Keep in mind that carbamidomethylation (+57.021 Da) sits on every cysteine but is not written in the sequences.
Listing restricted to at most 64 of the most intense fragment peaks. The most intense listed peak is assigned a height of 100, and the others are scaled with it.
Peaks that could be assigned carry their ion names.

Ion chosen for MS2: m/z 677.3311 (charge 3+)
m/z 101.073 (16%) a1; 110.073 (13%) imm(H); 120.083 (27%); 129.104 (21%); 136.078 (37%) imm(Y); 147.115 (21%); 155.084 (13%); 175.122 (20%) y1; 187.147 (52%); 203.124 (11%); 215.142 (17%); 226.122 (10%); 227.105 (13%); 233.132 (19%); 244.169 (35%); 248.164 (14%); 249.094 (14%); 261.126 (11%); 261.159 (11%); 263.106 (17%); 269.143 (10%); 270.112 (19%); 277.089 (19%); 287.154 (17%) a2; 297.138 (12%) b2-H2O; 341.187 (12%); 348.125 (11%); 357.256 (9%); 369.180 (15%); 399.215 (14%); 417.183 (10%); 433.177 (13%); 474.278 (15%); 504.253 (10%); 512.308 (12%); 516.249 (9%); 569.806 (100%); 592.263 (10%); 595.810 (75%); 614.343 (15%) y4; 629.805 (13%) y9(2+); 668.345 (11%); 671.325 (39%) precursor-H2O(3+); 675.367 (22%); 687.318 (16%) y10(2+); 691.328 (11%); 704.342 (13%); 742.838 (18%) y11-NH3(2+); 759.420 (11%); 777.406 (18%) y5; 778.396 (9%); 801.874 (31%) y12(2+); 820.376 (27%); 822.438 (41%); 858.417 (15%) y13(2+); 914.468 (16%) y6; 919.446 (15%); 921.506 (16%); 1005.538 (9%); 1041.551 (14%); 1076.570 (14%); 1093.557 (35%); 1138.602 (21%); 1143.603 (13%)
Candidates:
* QWLTQDSQEHYYLYR [confident, 99%]
Monoisotopic mass: 2028.9330 Da; Measured neutral mass: 2028.971 Da

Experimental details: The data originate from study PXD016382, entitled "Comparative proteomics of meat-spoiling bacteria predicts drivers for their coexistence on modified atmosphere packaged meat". Recorded for this sample: material: bacterial cells; medium: meat simulation medium; time: exponential growth phase. Enzyme used for proteolysis: trypsin. Spectra from Q Exactive HF-X, fragmentation method HCD.